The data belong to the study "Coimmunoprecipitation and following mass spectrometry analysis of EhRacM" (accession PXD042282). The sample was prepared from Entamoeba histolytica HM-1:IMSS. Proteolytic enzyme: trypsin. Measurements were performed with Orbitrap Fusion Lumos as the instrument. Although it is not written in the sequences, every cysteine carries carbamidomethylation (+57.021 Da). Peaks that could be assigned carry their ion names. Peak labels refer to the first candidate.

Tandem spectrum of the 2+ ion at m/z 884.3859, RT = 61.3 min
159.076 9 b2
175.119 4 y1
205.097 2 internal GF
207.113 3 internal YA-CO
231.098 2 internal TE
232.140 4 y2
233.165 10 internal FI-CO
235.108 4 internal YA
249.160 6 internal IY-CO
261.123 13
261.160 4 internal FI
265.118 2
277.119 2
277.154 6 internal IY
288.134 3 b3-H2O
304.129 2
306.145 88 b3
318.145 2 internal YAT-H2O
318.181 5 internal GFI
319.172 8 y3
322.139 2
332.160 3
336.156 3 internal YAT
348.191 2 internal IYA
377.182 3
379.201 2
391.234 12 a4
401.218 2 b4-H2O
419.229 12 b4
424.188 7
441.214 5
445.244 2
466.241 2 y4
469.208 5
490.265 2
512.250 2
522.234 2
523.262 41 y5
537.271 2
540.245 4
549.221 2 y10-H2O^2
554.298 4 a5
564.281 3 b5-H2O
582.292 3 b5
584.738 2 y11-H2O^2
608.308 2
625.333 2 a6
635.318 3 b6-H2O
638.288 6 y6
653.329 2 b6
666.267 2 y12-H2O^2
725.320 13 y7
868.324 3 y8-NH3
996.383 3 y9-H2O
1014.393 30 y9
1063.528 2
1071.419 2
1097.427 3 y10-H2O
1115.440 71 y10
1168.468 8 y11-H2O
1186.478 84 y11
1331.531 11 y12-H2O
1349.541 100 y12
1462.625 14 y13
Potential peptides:
- TGFIYATECSDGFSGR - 99%
Molecular formula: C76H110N20O27S; Calculated monoisotopic mass: 1766.7570 Da; Cleavages seen: 13 of 15; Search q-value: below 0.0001; Taxon: Entamoeba histolytica; Precursor neutral mass: 1766.757 Da